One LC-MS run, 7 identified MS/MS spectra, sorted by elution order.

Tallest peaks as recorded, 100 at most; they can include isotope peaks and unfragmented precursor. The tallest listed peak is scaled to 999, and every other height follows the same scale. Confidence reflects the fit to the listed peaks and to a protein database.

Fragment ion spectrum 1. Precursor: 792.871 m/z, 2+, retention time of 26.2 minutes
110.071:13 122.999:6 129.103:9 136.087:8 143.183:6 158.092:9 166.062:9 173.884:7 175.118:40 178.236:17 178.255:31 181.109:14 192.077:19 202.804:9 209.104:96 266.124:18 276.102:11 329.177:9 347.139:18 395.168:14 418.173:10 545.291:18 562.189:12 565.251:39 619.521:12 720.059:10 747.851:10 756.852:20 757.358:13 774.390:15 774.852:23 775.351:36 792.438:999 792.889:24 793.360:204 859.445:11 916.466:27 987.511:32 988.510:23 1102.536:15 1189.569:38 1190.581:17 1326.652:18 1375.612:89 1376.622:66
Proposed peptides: {"AHGESDAGSQVSPWR picked at isotope +1": "probable, 90%"}
Mods: none
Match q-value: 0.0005
Measured neutral mass: 1583.727 Da (M+1 peak)
Interpreted peaks: 209.104 is b2; 1375.612 is y13; 1376.622 is y13 iso1; 175.118 is y1; 1189.569 is y11; 987.511 is y9; 916.466 is y8; 988.510 is y9 iso1; 756.852 is y14^2; 545.291 is y4; 266.124 is b3; 1190.581 is y11 iso1; 1102.536 is y10; 395.168 is b4; 181.109 is a2; 757.358 is y14^2 iso1; 110.071 is imm H; 859.445 is y7; 747.851 is y14-H2O^2; 158.092 is y1-NH3

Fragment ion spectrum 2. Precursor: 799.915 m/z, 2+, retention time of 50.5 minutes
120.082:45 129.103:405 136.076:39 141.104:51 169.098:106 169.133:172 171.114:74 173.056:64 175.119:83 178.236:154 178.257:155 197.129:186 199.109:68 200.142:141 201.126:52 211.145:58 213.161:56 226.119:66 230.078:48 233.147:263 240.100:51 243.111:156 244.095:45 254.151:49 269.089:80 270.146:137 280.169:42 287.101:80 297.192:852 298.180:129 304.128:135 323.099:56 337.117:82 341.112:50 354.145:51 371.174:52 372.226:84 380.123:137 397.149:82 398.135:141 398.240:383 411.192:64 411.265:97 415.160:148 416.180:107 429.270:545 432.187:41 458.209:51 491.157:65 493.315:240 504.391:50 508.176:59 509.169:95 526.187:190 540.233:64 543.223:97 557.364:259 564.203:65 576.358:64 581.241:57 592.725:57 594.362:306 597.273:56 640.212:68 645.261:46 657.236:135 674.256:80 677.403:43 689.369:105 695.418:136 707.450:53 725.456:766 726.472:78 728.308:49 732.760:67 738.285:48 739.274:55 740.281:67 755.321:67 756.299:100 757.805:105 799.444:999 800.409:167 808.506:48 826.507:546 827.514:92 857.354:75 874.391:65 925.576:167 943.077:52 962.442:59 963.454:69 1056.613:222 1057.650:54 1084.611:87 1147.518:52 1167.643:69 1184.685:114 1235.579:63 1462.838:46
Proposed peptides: {"GDNQQMVTPAKPVTL": "confident, 99%"}
Mods: none
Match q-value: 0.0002
Measured neutral mass: 1597.815 Da
Interpreted peaks: 297.192 is internal PAK; 725.456 is y7; 826.507 is y8; 429.270 is y4; 398.240 is internal TPAK; 594.362 is internal PAKPVT; 233.147 is y2; 557.364 is y5; 493.315 is internal PAKPV; 1056.613 is y10; 526.187 is b5-NH3; 925.576 is y9; 415.160 is b4; 398.135 is b4-NH3; 270.146 is internal TPA; 657.236 is b6-NH3; 1184.685 is y11; 756.299 is b7-NH3; 543.223 is b5; 411.265 is y4-H2O; 827.514 is y8 iso1; 397.149 is b4-H2O; 269.089 is b3-H2O; 674.256 is b6; 287.101 is b3; 857.354 is b8-NH3; 1167.643 is y11-NH3; 755.321 is b7-H2O; 173.056 is b2; 707.450 is y7-H2O; 808.506 is y8-H2O

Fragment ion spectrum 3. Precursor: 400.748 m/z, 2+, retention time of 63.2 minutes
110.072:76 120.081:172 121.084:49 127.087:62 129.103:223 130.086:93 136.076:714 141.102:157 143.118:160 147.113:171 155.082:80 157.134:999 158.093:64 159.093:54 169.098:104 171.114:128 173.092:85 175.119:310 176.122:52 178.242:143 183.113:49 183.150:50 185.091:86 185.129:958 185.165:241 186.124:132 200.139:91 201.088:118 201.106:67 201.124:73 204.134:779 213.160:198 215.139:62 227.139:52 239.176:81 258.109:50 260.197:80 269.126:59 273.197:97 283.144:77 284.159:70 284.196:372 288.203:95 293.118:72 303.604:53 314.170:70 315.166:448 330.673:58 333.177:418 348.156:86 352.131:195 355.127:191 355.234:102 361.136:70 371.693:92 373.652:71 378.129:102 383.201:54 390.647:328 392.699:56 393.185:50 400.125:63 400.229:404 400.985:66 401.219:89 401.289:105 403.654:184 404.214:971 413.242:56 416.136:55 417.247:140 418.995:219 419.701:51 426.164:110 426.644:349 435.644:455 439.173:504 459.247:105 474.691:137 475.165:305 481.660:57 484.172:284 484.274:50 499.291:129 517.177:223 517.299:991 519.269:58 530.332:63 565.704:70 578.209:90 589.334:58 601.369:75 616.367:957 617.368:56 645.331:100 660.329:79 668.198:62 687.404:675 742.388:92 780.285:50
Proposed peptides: {"LAVLAEGK": "confident, 99%"}
Mods: none
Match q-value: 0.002
Measured neutral mass: 799.481 Da
Interpreted peaks: 157.134 is a2; 517.299 is y5; 404.214 is y4; 185.129 is b2; 616.367 is y6; 204.134 is y2; 687.404 is y7; 315.166 is y3-H2O; 333.177 is y3; 284.196 is b3; 185.165 is internal VL-CO; 129.103 is y1-H2O; 213.160 is internal VL; 147.113 is y1; 143.118 is internal AV-CO; 186.124 is y2-H2O; 499.291 is y5-H2O; 171.114 is internal AV; 201.088 is internal AE; 355.234 is internal AVLA; 130.086 is y1-NH3; 173.092 is internal AE-CO; 314.170 is internal LAE; 413.242 is internal VLAE; 617.368 is y6 iso1; 258.109 is internal AEG

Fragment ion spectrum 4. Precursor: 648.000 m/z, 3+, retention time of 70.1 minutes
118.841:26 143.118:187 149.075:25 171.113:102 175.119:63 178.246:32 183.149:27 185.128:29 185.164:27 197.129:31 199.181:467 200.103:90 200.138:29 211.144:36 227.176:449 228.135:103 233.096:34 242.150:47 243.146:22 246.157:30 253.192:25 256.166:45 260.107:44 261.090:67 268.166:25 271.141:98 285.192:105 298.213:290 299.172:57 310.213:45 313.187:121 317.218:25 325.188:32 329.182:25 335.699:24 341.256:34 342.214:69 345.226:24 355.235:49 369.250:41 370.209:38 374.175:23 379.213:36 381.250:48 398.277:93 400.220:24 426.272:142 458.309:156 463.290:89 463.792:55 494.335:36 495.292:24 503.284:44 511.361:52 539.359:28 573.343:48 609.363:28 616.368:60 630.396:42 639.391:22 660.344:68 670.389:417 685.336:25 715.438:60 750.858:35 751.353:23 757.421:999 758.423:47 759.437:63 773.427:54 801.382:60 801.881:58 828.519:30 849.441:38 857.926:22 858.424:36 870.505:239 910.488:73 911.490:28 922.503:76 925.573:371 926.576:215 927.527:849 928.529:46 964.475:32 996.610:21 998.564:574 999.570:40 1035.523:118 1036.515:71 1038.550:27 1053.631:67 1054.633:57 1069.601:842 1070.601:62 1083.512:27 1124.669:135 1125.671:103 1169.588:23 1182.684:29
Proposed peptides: {"INITMEAMQHLGNNTVR": "probable, 90%"}
Mods: none
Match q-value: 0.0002
Measured neutral mass: 1940.978 Da
Interpreted peaks: 228.135 is b2; 910.488 is y8; 660.344 is y6; 175.119 is y1; 801.382 is y14^2; 801.881 is y14^2 iso1; 773.427 is y7; 858.424 is y15^2 iso1; 750.858 is y13^2; 200.138 is a2; 911.490 is y8 iso1; 1038.550 is y9; 685.336 is y12^2; 751.353 is y13^2 iso1; 1169.588 is y10; 857.926 is y15^2

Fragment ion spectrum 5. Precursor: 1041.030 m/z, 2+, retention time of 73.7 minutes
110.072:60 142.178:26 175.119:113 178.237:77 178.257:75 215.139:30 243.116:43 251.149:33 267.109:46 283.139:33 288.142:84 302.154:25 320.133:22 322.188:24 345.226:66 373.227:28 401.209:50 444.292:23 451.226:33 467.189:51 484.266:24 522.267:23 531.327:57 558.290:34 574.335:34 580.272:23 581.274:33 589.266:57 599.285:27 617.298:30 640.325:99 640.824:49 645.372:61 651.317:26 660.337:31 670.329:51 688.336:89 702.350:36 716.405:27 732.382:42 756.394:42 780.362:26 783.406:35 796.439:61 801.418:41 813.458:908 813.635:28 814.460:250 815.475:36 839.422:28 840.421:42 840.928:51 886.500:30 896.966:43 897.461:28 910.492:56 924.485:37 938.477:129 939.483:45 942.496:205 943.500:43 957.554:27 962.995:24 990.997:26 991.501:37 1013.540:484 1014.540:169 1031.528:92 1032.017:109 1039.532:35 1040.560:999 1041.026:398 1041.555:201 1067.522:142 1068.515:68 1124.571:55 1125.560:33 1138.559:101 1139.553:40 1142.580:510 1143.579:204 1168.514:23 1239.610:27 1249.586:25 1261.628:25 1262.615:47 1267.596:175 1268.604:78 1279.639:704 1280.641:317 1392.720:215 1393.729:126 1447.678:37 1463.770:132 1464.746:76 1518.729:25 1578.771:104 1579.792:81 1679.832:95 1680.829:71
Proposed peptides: {"VGMLTDALHEAEPGQSVGIR picked at isotope +1": "confident, 99%"}
Mods: none
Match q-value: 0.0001
Measured neutral mass: 2080.045 Da (M+1 peak)
Interpreted peaks: 813.458 is y8; 1279.639 is y12; 1142.580 is y11; 1013.540 is y10; 1280.641 is y12 iso1; 814.460 is y8 iso1; 1392.720 is y13; 942.496 is y9; 1143.579 is y11 iso1; 1267.596 is b12; 1014.540 is y10 iso1; 1067.522 is b10; 1463.770 is y14; 938.477 is b9; 1393.729 is y13 iso1; 175.119 is y1; 1032.017 is precursor-NH3^2; 1578.771 is y15; 1138.559 is b11; 640.325 is y12^2; 1679.832 is y16; 1031.528 is precursor-H2O^2; 688.336 is b7; 288.142 is b3; 1268.604 is b12 iso1; 1680.829 is y16 iso1; 345.226 is y3; 796.439 is y8-NH3; 110.072 is imm H; 531.327 is y5; 1124.571 is y11-H2O; 840.928 is y16^2 iso1; 467.189 is internal HEAE; 670.329 is b7-H2O; 640.824 is y12^2 iso1; 1262.615 is y12-NH3; 267.109 is internal HE; 939.483 is b9 iso1; 896.966 is y17^2; 943.500 is y9 iso1; 840.421 is y16^2; 732.382 is y14^2; 801.418 is b8; 1139.553 is b11 iso1; 991.501 is y19^2 iso1; 924.485 is y9-H2O; 783.406 is b8-H2O; 283.139 is internal PGQ; 1125.560 is y11-NH3; 251.149 is internal LH; 660.337 is a7; 617.298 is b6; 215.139 is internal LT; 897.461 is y17^2 iso1; 599.285 is b6-H2O; 716.405 is y7; 1239.610 is a12; 990.997 is y19^2; 302.154 is internal GML; 1249.586 is b12-H2O; 1261.628 is y12-H2O; 484.266 is b5-H2O; 322.188 is internal ALH; 444.292 is y4

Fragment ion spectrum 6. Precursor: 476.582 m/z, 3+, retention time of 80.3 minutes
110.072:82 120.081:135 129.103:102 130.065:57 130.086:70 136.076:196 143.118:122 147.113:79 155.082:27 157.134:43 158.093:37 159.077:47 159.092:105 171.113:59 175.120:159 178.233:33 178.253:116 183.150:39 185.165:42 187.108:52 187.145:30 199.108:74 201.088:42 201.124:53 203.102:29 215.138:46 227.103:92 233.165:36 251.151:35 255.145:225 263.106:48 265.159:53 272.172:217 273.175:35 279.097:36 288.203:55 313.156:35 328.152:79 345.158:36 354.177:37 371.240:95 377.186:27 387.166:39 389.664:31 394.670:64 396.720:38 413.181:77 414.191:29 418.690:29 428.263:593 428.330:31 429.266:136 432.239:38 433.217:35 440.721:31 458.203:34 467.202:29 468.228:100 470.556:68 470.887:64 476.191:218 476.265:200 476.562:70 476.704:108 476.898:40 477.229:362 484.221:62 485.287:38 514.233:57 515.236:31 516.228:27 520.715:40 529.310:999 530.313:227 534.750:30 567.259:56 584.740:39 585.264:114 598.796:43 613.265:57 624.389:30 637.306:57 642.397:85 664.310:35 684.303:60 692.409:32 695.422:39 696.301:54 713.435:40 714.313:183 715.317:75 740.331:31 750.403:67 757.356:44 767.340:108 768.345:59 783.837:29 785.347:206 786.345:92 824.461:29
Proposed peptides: {"TPEWAEAITGVPR picked at isotope +1": "confident, 99%"}
Mods: none
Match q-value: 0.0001
Measured neutral mass: 1426.724 Da (M+1 peak)
Interpreted peaks: 529.310 is y5; 428.263 is y4; 530.313 is y5 iso1; 255.145 is y2-NH3; 272.172 is y2; 785.347 is b7; 714.313 is b6; 175.120 is y1; 429.266 is y4 iso1; 585.264 is b5; 767.340 is b7-H2O; 159.092 is imm W; 371.240 is y3; 786.345 is b7 iso1; 227.103 is internal PE; 642.397 is y6; 328.152 is b3; 413.181 is internal PEW; 715.317 is b6 iso1; 199.108 is b2; 484.221 is internal PEWA; 684.303 is internal PEWAEA; 768.345 is b7-H2O iso1; 171.113 is a2; 514.233 is b4; 613.265 is internal PEWAE; 567.259 is b5-H2O; 696.301 is b6-H2O; 265.159 is y5^2; 159.077 is internal TG; 215.138 is internal IT; 757.356 is a7; 201.088 is internal AE; 713.435 is y7; 695.422 is y7-H2O; 387.166 is internal EWA; 158.093 is y1-NH3; 273.175 is y2 iso1; 458.203 is internal WAEA; 515.236 is b4 iso1; 624.389 is y6-H2O; 187.145 is internal IT-CO; 824.461 is y8-H2O

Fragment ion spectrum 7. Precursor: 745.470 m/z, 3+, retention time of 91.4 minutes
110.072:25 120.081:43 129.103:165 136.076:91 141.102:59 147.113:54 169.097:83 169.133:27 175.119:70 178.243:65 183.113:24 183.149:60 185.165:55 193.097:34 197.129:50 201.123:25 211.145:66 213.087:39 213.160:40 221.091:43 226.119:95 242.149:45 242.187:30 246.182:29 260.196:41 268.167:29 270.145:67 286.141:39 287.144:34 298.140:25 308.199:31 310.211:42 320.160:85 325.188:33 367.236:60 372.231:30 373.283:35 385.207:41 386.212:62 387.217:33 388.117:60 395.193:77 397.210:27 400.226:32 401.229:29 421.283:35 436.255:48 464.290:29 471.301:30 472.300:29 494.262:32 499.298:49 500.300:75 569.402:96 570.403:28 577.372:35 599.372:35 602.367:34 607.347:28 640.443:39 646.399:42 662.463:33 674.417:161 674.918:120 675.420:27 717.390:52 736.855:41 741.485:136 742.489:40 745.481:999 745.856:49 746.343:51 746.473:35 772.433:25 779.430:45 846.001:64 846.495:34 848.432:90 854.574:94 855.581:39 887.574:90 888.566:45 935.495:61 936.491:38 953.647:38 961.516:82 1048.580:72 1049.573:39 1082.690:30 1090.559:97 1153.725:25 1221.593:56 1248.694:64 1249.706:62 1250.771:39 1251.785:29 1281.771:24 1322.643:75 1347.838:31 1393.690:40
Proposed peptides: {"IKPLPLPQPPAEVITAPVLLK": "confident, 99%"}
Mods: none
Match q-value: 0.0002
Measured neutral mass: 2233.388 Da
Interpreted peaks: 129.103 is y1-H2O; 674.417 is y13^2; 741.485 is y7; 674.918 is y13^2 iso1; 569.402 is y5; 854.574 is y8; 887.574 is b8; 395.193 is internal PPAE; 270.145 is internal TAP; 147.113 is y1; 436.255 is internal PLPQ; 646.399 is internal PLPLPQ; 260.196 is y2; 742.489 is y7 iso1; 1250.771 is y12; 855.581 is y8 iso1; 640.443 is y6; 953.647 is y9; 421.283 is internal PLPL; 373.283 is y3; 577.372 is y11^2; 662.463 is b6; 494.262 is internal PPAEV; 1347.838 is y13; 308.199 is internal PLP; 1082.690 is y10; 242.187 is b2; 268.167 is internal APV; 1251.785 is y12 iso1; 570.403 is y5 iso1; 607.347 is internal PPAEVI; 397.210 is internal PAEV; 675.420 is y13^2 iso2; 298.140 is internal PAE; 1153.725 is y11; 1281.771 is b12

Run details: The sample material stems from Moorella thermoacetica ATCC 39073. Experimental condition: strain: ATCC 39073. Proteolysis was carried out with trypsin. MS instrument: Orbitrap Fusion Lumos | fragmentation: HCD.